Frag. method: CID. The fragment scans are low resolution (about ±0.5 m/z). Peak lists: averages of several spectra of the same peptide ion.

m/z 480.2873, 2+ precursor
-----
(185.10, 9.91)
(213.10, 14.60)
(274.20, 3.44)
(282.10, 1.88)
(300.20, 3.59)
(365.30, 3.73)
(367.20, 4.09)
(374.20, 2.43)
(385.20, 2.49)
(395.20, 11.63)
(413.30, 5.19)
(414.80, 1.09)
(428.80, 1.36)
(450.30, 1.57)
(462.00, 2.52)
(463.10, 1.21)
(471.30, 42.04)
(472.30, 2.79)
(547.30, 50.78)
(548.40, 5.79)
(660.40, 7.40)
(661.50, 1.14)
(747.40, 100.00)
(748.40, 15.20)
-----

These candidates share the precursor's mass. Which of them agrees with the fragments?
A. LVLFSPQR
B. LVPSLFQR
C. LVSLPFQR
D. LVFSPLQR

LVSLPFQR, option C. Compare the matched b and y ions: 3 for A, 5 for B, 9 for C and 4 for D.

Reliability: 0.99
Annotated peaks:
y6	747.40
y4	547.30
precursor-H2O(2+)	471.30
y6 13C	748.40
b2	213.10
b4-H2O	395.20
a2	185.10
y5	660.40
y4 13C	548.40
b4	413.30
y6-H2O(2+)	365.30
b3	300.20
y4(2+)	274.20
a4	385.20
y6(2+)	374.20
y3	450.30
y5 13C	661.50